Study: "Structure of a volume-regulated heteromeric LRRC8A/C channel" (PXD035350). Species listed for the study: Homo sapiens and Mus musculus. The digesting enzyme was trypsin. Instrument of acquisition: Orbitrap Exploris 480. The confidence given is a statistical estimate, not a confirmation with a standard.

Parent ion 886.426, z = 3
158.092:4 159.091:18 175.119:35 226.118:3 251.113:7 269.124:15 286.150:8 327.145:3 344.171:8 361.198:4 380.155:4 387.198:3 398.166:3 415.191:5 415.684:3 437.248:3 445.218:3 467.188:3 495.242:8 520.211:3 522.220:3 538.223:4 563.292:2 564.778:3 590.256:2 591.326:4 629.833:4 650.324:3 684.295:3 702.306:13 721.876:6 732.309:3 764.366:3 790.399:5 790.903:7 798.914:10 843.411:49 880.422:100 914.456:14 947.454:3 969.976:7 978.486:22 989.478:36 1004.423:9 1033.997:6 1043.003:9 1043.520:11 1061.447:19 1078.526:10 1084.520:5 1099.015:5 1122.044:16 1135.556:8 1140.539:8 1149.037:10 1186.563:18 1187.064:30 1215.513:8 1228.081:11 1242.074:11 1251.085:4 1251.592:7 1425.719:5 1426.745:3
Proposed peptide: ERESAEQSSGPGPSLRPQNSTTWR (prob. 0.99)
Elemental formula: C109H173N37O41
Explained intensity: 85%
Neutral mass: 2656.256 Da
Stretches of unproven order: P11-G12, P13-S14, L15-R16, P17-Q18
Fragment matches: [(158.092, "y1-NH3"), (159.091, "Imm-W"), (175.119, "y1"), (226.118, "internal PQ"), (269.124, "b2-NH3"), (286.150, "b2"), (344.171, "y2-NH3"), (361.198, "y2"), (387.198, "a3"), (398.166, "b3-NH3"), (415.191, "b3"), (415.684, "b7++"), (445.218, "y3-NH3"), (495.242, "y8++"), (522.220, "b10-H2O++"), (563.292, "y4"), (564.778, "y9-NH3++"), (629.833, "y10++"), (650.324, "y5"), (684.295, "b6-H2O"), (702.306, "b6"), (721.876, "y12++"), (764.366, "y6"), (790.399, "y14-NH3++"), (790.903, "y14-NH3++ iso1"), (798.914, "y14++"), (843.411, "y23+++"), (880.422, "prec-H2O+++"), (914.456, "y17++"), (947.454, "b18++"), (969.976, "y18-NH3++"), (978.486, "y18++"), (989.478, "y8"), (1004.423, "b9"), (1033.997, "y19-H2O++"), (1043.003, "y19++"), (1061.447, "b10"), (1078.526, "y20++"), (1122.044, "y21++"), (1149.037, "b22++"), (1186.563, "y22++"), (1187.064, "y22++ iso1"), (1215.513, "b12"), (1242.074, "b23++"), (1425.719, "y12-NH3")]